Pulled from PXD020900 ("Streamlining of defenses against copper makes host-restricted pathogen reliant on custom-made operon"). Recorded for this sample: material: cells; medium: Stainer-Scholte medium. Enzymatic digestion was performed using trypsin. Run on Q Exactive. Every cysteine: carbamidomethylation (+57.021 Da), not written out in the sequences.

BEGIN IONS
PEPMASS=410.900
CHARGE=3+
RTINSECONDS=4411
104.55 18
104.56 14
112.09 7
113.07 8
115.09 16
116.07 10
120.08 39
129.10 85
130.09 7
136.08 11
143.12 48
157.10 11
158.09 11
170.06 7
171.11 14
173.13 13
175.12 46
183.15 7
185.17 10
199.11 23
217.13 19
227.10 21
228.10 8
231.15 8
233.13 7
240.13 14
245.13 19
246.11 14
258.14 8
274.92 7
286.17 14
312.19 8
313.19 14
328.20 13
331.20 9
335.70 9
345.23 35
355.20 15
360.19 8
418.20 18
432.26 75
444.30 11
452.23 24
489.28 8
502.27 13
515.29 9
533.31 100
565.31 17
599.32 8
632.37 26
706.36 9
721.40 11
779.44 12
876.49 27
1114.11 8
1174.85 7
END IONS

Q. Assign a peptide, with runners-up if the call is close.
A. PEKPFVTSGIR
Est. probability: 0.99

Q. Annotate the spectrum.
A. 533.31 = y5, 432.26 = y4, 143.12 = int. GI-CO, 175.12 = y1, 120.08 = imm F, 345.23 = y3, 876.49 = y8, 632.37 = y6, 199.11 = a2, 227.10 = b2, 217.13 = int. PF-CO, 245.13 = int. PF, 355.20 = b3, 171.11 = int. GI, 246.11 = int. TSG, 240.13 = int. EK-H2O, 502.27 = int. EKPF, 328.20 = y3-NH3, 779.44 = y7, 158.09 = y1-NH3, 515.29 = y5-H2O, 258.14 = int. EK, 228.10 = int. TSG-H2O, 599.32 = b5, 112.09 = imm R-NH3